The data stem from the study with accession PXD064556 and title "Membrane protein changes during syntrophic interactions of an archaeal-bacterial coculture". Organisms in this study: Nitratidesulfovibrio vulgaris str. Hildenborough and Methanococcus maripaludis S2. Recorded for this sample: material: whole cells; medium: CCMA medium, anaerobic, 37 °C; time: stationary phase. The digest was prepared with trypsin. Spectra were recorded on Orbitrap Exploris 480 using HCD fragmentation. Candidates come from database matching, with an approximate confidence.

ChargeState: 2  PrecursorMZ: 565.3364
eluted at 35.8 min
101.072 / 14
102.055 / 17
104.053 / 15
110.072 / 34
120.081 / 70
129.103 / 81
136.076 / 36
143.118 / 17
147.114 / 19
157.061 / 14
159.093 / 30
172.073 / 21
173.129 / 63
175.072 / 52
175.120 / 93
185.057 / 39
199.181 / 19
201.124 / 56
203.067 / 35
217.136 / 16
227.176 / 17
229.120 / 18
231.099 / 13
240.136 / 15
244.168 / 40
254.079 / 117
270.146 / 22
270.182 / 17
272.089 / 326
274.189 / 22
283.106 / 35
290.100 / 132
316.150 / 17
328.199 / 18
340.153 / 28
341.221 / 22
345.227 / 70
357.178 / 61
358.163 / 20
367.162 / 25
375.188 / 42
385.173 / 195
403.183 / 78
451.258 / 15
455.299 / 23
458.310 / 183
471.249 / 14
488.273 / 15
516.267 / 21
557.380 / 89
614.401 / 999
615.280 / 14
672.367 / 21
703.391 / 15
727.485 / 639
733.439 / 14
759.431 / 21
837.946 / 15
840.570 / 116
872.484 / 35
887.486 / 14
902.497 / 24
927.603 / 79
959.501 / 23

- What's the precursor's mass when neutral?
  1128.658 Da = 2 × (m/z − 1.00728).

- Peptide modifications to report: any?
  Nope.

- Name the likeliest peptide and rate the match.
  DSSLLGVIAVR (confidence 99%)

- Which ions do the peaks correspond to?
  m/z 175.120: y1
m/z 274.189: y2
m/z 345.227: y3
m/z 458.310: y4
m/z 557.380: y5
m/z 614.401: y6
m/z 727.485: y7
m/z 840.570: y8
m/z 927.603: y9
m/z 203.067: b2
m/z 290.100: b3
m/z 403.183: b4
m/z 516.267: b5
m/z 328.199: y3-NH3
m/z 455.299: y9-H2O++
m/z 185.057: b2-H2O
m/z 272.089: b3-H2O
m/z 385.173: b4-H2O
m/z 175.072: a2
m/z 375.188: a4
m/z 488.273: a5
m/z 173.129: int(SL-CO)
m/z 199.181: int(LL-CO)
m/z 201.124: int(SL)
m/z 227.176: int(LL)
m/z 270.182: int(LGV)
m/z 341.221: int(GVIA)

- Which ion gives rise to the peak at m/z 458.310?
  The signal at m/z 458.310 corresponds to y4, namely the last 4 residues (IAVR), charge 1+.

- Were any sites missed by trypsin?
  None.

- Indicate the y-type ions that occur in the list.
  y1, y2, y3, y4, y5, y6, y7, y8 and y9.

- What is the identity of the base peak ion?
  Ion y6 is the peak at m/z 614.401: the last 6 residues (GVIAVR), charge 1+.